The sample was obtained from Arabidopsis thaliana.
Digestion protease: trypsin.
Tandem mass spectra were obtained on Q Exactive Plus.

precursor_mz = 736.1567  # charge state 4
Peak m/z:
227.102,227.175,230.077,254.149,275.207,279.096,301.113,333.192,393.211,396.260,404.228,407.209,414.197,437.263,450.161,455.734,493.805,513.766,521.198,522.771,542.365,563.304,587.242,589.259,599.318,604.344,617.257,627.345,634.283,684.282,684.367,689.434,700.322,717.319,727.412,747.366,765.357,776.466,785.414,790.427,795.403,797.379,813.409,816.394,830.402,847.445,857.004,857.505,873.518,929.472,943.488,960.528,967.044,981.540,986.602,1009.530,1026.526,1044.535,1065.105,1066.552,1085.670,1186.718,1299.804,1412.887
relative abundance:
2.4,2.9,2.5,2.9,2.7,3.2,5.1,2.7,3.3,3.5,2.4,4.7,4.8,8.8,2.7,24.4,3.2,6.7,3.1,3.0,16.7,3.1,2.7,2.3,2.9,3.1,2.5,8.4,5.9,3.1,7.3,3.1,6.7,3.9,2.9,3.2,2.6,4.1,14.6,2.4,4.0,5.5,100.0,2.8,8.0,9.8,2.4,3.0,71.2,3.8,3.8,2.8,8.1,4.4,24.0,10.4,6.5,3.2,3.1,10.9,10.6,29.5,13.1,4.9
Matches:
#1 ILREDGEPVGYNDALITVLPSFPGIKK [98%]
Modifications: none
Monoisotopic mass: 2940.5961 Da
Error: +0.6 ppm
Intensity explained: 80%
Bond coverage: 18 of 26
Measured neutral mass: 2940.598 Da
Assignments:
- internal-EP, 227.102
- b2, 227.175
- internal-ND, 230.077
- internal-PVG, 254.149
- y2, 275.207
- internal-NDA, 301.113
- internal-PGIK, 396.260
- b7(2+), 407.209
- internal-NDAL, 414.197
- y8(2+), 437.263
- internal-GYND, 450.161
- b8(2+), 455.734
- y9(2+), 493.805
- y5, 542.365
- internal-PSFPGI, 599.318
- b5, 627.345
- b6, 684.367
- y6, 689.434
- b14(2+), 765.357
- y7, 776.466
- a7, 785.414
- b7-H2O, 795.403
- b7, 813.409
- y16(2+), 857.004
- y16(2+) M+1, 857.505
- y8, 873.518
- y18(2+), 967.044
- a9, 981.540
- y9, 986.602
- b9, 1009.530
- b19-NH3(2+), 1026.526
- y20(2+), 1065.105
- b10, 1066.552
- y10, 1085.670
- y11, 1186.718
- y12, 1299.804
- y13, 1412.887